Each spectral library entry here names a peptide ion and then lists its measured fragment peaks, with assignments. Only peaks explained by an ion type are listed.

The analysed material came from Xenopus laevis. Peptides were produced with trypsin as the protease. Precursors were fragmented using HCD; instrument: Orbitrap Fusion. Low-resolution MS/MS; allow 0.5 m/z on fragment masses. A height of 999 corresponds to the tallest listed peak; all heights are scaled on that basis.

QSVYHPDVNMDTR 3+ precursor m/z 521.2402
(136.02, 435) imm. Y
(175.14, 557) y1+
(276.12, 999) y2+
(391.20, 201) y3+
(414.25, 264) b7++
(460.25, 316) b4-H2O+
(515.32, 272) precursor-H2O+++
(636.17, 230) y5+
(694.38, 207) b12++ or b6-H2O+
(717.48, 159) y12++
(735.35, 195) y6+
(810.27, 211) b7-NH3+
(827.48, 97) b7+
(850.19, 123) y7+
(909.40, 91) b8-NH3+
(947.34, 314) y8+
(948.45, 214) y8+ M+1
(1023.35, 32) b9-NH3+
(1084.43, 34) y9+
P(correct): 0.99

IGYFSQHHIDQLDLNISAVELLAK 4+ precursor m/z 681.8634
(129.09, 259) y1-H2O+
(136.06, 285) imm. Y
(147.11, 140) y1+
(171.12, 108) b2+
(200.18, 95) y2-H2O+
(201.17, 191) y2-NH3+
(218.13, 130) y2+
(314.20, 62) y3-NH3+
(331.15, 123) y3+
(444.20, 175) y4+
(472.27, 103) y9++
(481.16, 73) b4+
(573.32, 182) y5+
(599.88, 127) b10++
(672.30, 283) y6+
(673.28, 154) y6+ M+1
(720.51, 254) b12++
(743.46, 246) y7+
(777.98, 999) b13++
(830.46, 489) y8+
(831.35, 334) y8+ M+1
(834.52, 350) b14++
(891.88, 737) b15++
(948.14, 111) b16++
P(correct): 0.99